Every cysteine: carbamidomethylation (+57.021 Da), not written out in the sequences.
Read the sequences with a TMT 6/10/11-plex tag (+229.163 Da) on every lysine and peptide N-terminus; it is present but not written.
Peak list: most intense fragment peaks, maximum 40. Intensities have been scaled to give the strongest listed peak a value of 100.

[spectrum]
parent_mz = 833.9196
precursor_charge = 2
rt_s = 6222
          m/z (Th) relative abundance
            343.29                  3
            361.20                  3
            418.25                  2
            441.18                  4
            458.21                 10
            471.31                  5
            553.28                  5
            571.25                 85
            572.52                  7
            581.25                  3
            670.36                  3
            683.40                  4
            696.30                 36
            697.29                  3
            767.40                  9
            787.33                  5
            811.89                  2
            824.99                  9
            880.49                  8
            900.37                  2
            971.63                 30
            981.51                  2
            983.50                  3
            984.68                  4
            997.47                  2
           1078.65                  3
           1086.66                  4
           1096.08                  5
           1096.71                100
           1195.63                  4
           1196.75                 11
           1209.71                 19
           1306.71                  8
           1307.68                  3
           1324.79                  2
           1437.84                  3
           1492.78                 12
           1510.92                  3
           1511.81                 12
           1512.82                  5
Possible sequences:
1. MGYDAITDIPADR | almost certain, 99%
PTMs: only the fixed ones; Chemical formula: C69[13C]4H116N17[15N]O24S; Precursor error: +0.7 ppm; Bonds covered: 9 of 12; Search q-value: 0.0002; Protein match: Highly reducing polyketide synthase sdnO (PAPYR_8743, A0ABQ8UFG9); Precursor neutral mass: 1665.825 Da; Order not shown by the fragments: M1-G2, P10-D12
Fragment assignments: 458.21 -> y4; 571.25 -> y5 +I; 787.33 -> y7 +TD; 900.37 -> y8 +I; 971.63 -> y9 +A; 1086.66 -> y10 +D; 418.25 -> b2 +MG; 581.25 -> b3 +Y; 696.30 -> b4 +D; 767.40 -> b5 +A; 880.49 -> b6 +I; 981.51 -> b7 +T; 1096.71 -> b8 +D; 1209.71 -> b9 +I; 1492.78 -> b12 +PAD; 343.29 -> y3-18; 441.18 -> y4-17; 1078.65 -> b8-18; 1306.71 -> y12 or b10; 824.99 -> precursor-18^2; 697.29 -> b4 iso1

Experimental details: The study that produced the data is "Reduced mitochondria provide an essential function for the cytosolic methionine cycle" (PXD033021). The biological source of the sample is Paratrimastix pyriformis. Conditions of this sample: material: cells; tmt channels: differential centrifugation subcellular fractions (LOPIT). The protein sample was treated with trypsin for digestion. Instrument = Orbitrap Fusion; fragmentation = CID. MS2 resolution: low (0.5 m/z tolerance).